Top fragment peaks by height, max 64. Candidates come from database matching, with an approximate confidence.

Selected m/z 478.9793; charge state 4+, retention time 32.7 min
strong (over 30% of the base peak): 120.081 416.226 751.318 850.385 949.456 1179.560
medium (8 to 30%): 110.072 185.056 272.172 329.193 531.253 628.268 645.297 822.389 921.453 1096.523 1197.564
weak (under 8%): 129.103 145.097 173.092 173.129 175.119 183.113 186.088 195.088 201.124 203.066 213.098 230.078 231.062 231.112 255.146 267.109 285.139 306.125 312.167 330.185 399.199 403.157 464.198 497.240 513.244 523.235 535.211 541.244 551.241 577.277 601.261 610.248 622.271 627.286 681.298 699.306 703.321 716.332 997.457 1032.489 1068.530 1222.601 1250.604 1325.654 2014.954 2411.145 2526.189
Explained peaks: [(110.072, "Imm-H"), (120.081, "Imm-F"), (145.097, "int TA-CO"), (173.092, "int TA"), (175.119, "y_1"), (185.056, "int DS-H2O"), (186.088, "int AN"), (203.066, "int DS"), (230.078, "int ND"), (255.146, "y_2-NH3"), (267.109, "int HE"), (272.172, "y_2"), (285.139, "b_2"), (312.167, "y_3-NH3"), (329.193, "y_3"), (399.199, "y_4-NH3"), (416.226, "y_4"), (513.244, "y_5-H2O"), (531.253, "y_5"), (551.241, "b_4"), (622.271, "b_5"), (627.286, "y_6-H2O"), (628.268, "y_6-NH3"), (645.297, "y_6"), (699.306, "y_7-NH3"), (716.332, "y_7"), (751.318, "b_6"), (822.389, "a_7"), (850.385, "b_7"), (949.456, "b_8"), (1068.530, "a_9"), (1096.523, "b_9"), (1179.560, "b_10-H2O"), (1197.564, "b_10"), (1250.604, "b_11-H2O")]
Suggested sequence: FHEHAEVVFTANDSGPR [99%]
Modifications: none; Share of listed intensity explained: 84%; Cleavages seen: 14 of 16; Protein match: Transthyretin (TTR, P02766); Protein's organism: Homo sapiens; Stretches of unproven order: F1-H2, E3-H4

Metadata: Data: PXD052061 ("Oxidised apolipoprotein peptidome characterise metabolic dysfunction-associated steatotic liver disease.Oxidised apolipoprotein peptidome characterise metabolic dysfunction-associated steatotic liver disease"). In terms of species, the sample is from Homo sapiens. The sample: material: serum. The peptides were not produced by a protease digestion step. These spectra were measured on Q Exactive.